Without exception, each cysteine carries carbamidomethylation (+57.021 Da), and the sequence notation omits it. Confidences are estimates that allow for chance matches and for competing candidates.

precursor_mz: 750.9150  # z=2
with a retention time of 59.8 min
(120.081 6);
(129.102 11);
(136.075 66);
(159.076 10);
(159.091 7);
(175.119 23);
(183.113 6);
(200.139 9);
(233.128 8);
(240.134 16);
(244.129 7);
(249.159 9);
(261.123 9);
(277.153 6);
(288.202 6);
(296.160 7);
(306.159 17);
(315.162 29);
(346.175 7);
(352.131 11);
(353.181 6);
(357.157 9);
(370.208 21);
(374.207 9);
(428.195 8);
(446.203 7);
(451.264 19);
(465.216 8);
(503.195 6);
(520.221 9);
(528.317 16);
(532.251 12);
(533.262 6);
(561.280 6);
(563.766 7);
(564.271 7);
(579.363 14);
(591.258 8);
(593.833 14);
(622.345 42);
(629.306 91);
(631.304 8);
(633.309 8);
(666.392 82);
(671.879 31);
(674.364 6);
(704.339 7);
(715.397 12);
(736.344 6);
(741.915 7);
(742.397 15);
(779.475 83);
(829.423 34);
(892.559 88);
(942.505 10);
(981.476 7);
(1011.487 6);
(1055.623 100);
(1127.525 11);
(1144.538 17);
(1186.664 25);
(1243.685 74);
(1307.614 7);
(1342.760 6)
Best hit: ASVGMYLISKYIR - 0.99
Mods: none
Elemental formula: C69H113N17O18S
Theoretical neutral mass: 1499.8170 Da
Precursor mass error: -1.0 ppm
Cleavages seen: 12 of 12
Protein: Asparagine synthetase [glutamine-hydrolyzing] (ASNS, P08243)
Observed mass: 1499.815 Da
Fragment ions:
136.075	immonium Y
159.076	b2
175.119	y1
240.134	b3-H2O
244.129	int. SVG
249.159	int. YL-CO
277.153	int. YL
288.202	y2
315.162	b4
352.131	int. GMY
428.195	b5-H2O
446.203	b5
451.264	y3
465.216	int. GMYL
528.317	y8++
579.363	y4
591.258	b6-H2O
593.833	y9++
622.345	y10++
666.392	y5
671.879	y11++
704.339	b7-H2O
715.397	y12++
741.915	parent-H2O++
742.397	parent-NH3++
779.475	y6
892.559	y7
1055.623	y8
1186.664	y9
1243.685	y10
1342.760	y11

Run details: Material from Homo sapiens was analysed. Proteins were proteolysed with trypsin. The data were collected using HCD fragmentation.